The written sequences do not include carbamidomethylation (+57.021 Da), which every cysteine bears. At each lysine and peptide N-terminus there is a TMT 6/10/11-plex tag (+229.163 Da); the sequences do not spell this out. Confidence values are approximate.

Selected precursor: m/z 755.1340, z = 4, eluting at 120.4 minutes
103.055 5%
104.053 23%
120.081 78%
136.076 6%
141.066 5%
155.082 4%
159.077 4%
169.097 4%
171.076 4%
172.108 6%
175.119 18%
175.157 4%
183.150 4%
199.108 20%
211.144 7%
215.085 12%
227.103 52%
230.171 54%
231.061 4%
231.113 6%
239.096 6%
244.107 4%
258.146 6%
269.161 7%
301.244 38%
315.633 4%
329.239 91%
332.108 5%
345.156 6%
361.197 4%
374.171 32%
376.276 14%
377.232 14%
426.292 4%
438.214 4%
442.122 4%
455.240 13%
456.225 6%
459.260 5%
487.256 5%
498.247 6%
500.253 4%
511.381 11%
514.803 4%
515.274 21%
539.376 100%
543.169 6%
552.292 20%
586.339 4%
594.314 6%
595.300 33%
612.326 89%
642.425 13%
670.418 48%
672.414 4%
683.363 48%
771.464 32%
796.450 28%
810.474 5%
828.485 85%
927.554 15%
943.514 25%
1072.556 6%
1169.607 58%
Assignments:
  175.119 y1 +R
  361.197 y2 +W
  515.274 y4 +PG
  612.326 y5 +P
  683.363 y6 +A
  796.450 y7 +I
  943.514 y8 +F
  1072.556 y9 +E
  1169.607 y10 +P
  329.239 b1 +V
  426.292 b2 +P
  539.376 b3 +L
  670.418 b4 +M
  771.464 b5 +T
  828.485 b6 +G
  927.554 b7 +V
  498.247 y4-NH3
  595.300 y5-NH3
  810.474 b6-H2O
  301.244 a1
  511.381 a3
  642.425 a4
  141.066 TG-H2O internal
  155.082 PG internal
  159.077 TG internal
  169.097 AP internal
  183.150 PL-CO internal
  199.108 PE-CO internal
  211.144 PL internal
  227.103 PE internal
  231.061 DD internal
  244.107 GW internal
  258.146 TGV internal
  332.108 TDD internal
  374.171 PEF internal
  438.214 PPGW internal
  459.260 FTLP internal
  487.256 LPEF internal
  500.253 PLMTG internal
  104.053 immonium M
  120.081 immonium F
  230.171 whole tag
Best match: VPLMTGVTDDDGGFTLPEFIAPPGWR 0.99
Modified residues: only the fixed ones; Formula: C136[13C]4H210N31[15N]O40S; Intensity explained: 87%; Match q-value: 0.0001; From protein: Uncharacterized protein ces2b (ces2b, A0A8M9PZ17); Precursor neutral mass: 3016.507 Da

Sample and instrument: Sample source (organism): Danio rerio. Recorded for this sample: material: liver; time: 21 days exposure. Peptides were generated by digestion with trypsin. MS instrument: Q Exactive.